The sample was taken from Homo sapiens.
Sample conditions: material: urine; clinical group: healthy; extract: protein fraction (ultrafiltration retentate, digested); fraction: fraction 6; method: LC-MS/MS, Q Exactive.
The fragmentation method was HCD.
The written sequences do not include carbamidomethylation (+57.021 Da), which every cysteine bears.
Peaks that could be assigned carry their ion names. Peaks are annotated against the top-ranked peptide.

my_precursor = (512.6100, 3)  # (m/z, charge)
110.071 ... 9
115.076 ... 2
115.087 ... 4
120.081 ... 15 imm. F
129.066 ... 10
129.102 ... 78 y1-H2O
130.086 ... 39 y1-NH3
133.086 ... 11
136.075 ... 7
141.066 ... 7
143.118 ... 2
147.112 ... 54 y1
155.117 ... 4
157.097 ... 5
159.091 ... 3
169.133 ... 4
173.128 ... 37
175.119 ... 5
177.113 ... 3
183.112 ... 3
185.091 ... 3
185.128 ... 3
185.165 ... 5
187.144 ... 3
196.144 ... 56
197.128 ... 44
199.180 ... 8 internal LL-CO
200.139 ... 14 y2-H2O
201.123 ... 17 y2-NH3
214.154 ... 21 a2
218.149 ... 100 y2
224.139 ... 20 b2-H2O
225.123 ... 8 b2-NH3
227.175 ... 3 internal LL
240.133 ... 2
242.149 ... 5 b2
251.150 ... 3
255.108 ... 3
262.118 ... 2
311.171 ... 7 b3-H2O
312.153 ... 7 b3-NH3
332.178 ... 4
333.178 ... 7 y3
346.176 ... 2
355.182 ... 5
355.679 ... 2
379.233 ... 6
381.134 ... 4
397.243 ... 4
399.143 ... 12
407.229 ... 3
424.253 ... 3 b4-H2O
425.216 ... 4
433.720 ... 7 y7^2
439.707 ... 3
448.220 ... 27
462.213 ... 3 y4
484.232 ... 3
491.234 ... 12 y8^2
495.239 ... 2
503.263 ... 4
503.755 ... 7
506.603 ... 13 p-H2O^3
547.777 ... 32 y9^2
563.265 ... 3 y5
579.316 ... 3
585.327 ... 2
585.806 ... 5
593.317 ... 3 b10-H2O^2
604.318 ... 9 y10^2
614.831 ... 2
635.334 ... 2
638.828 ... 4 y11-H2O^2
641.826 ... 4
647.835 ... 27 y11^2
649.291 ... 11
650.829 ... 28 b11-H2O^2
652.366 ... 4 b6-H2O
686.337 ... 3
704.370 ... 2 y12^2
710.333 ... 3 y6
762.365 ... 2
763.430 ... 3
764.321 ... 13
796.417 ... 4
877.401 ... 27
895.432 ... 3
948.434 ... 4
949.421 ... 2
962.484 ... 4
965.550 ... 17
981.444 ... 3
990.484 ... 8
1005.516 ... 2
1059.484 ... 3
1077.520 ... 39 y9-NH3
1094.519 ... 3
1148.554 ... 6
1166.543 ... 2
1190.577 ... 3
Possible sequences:
1. QLSLLDRFTEDAK	good
Modified residues: none | Error: +5.9 ppm | Matched intensity: 56% | Bond coverage: 12 of 12 | Protein's organism: Homo sapiens | Neutral mass: 1534.808 Da